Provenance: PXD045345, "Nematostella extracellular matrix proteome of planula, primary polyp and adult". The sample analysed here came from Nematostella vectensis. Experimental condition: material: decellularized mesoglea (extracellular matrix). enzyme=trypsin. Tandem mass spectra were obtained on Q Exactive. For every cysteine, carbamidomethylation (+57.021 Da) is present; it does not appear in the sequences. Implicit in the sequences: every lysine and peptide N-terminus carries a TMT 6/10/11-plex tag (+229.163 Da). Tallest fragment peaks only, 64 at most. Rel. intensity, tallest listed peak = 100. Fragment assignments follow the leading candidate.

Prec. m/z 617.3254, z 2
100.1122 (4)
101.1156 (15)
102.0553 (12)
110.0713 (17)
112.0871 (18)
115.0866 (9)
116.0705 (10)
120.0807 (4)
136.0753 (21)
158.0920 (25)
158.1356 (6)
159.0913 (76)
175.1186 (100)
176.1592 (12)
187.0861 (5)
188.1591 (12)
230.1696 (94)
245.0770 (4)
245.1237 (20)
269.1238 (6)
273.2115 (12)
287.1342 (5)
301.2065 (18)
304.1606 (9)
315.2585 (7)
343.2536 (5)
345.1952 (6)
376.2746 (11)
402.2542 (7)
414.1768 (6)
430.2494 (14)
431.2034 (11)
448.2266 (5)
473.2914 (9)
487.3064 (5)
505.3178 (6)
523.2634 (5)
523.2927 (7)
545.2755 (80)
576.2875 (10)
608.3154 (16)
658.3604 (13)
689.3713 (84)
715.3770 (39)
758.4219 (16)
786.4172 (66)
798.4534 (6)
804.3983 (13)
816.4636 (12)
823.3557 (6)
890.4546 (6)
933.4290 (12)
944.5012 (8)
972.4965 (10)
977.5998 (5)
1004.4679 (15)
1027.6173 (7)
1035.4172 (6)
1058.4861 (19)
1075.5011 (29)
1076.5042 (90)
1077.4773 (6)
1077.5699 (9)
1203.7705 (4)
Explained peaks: 102.0553 immonium E, 112.0871 immonium R-NH3, 158.0920 y1-NH3, 159.0913 immonium W, 175.1186 y1, 230.1696 cleaved tag, 245.0770 internal ED, 245.1237 y2-NH3, 273.2115 a1, 301.2065 b1, 402.2542 a2, 430.2494 b2, 431.2034 y3-NH3, 448.2266 y3, 545.2755 b3, 576.2875 y5, 608.3154 precursor-H2O²⁺, 658.3604 b4, 689.3713 y6, 715.3770 b5, 758.4219 a6, 786.4172 b6, 804.3983 y7, 944.5012 a7, 972.4965 b7
Candidate: AEDIGAWSR
Probability correct: 99%
Share of listed intensity explained: 64% | Backbone bonds with an ion: 8 of 8 | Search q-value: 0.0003 | Taxon: Nematostella vectensis | Neutral mass: 1232.636 Da | Residues whose order the peaks leave open: none